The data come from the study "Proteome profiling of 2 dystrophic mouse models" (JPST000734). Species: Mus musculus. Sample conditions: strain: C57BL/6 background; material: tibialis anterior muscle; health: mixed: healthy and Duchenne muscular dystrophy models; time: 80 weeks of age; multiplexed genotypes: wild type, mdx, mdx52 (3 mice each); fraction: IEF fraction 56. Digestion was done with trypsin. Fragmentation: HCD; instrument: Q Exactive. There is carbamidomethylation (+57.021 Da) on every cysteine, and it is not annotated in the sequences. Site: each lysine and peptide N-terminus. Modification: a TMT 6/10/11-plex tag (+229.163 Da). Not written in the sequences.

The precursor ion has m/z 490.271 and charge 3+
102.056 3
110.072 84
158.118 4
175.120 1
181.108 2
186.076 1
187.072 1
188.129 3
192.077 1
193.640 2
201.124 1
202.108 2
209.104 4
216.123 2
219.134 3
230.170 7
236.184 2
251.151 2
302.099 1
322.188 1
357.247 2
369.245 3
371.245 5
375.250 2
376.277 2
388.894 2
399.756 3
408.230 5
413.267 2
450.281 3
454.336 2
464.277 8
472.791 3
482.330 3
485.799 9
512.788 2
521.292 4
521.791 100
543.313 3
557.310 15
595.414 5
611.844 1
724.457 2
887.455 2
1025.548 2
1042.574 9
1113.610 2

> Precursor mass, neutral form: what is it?
A neutral mass of 1467.791 Da follows from (m/z − 1.00728) × 3.

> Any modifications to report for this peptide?
Modifications to report: none.

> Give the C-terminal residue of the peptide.
Residue: serine (S).

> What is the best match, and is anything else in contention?
RLLEGEDAHLS (99%)

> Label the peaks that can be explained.
102.056 is immonium E | 110.072 is immonium H | 181.108 is int. AH-CO | 187.072 is int. EG | 193.640 is b1++ | 201.124 is y2-H2O | 209.104 is int. AH | 219.134 is y2 | 230.170 is cleaved tag | 251.151 is int. HL | 302.099 is int. GED | 322.188 is int. AHL | 371.245 is b4++ | 399.756 is b5++ | 464.277 is b6++ | 482.330 is b2-NH3 | 512.788 is b7-H2O++ | 521.791 is b7++ | 557.310 is b8++ | 595.414 is b3-NH3 | 724.457 is b4-NH3 | 1025.548 is b7-NH3 | 1042.574 is b7 | 1113.610 is b8